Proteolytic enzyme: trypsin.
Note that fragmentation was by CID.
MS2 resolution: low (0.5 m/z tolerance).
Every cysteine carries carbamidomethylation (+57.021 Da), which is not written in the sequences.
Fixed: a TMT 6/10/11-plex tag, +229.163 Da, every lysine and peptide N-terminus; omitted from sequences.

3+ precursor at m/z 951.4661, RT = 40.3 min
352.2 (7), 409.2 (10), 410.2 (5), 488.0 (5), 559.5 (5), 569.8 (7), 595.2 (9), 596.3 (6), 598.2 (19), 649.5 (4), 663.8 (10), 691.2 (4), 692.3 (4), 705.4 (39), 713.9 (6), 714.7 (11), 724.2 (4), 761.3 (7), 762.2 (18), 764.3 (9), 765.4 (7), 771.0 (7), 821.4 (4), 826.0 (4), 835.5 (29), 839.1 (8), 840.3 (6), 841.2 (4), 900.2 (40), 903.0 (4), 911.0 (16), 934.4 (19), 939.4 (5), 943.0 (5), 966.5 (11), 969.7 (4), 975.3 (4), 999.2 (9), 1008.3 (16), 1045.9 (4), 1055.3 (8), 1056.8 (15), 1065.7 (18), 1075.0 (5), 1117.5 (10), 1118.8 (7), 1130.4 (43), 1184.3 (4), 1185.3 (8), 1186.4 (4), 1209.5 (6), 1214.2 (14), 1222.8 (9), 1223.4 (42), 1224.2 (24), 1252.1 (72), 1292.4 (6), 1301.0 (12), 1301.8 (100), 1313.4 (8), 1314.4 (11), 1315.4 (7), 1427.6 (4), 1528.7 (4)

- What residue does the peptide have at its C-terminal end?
  It is histidine (H).

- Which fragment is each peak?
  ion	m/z
b15-H2O^2 or b15-NH3^2	934.4
b9^2	598.2
b21^2	1301.0
y4	409.2
b10^2	663.8
y13^2 or b5	764.3
b19^2	1222.8
y5	595.2
y9	1055.3
y11	1313.4
y3	352.2
b7^2	488.0
b15^2	943.0
y10	1184.3
b13-H2O^2	826.0
y6	724.2

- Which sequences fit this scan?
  {"VHGQLPLYGMTIEESEDEWGVPH": "99%"}

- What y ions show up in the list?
  y3, y4, y5, y6, y9, y10 and y11.

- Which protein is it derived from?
  FERM, ARHGEF and pleckstrin domain-containing protein 1 (FARP1, Q9Y4F1), residues 801 to 823.

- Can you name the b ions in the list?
  b7, b9, b10, b15, b19 and b21.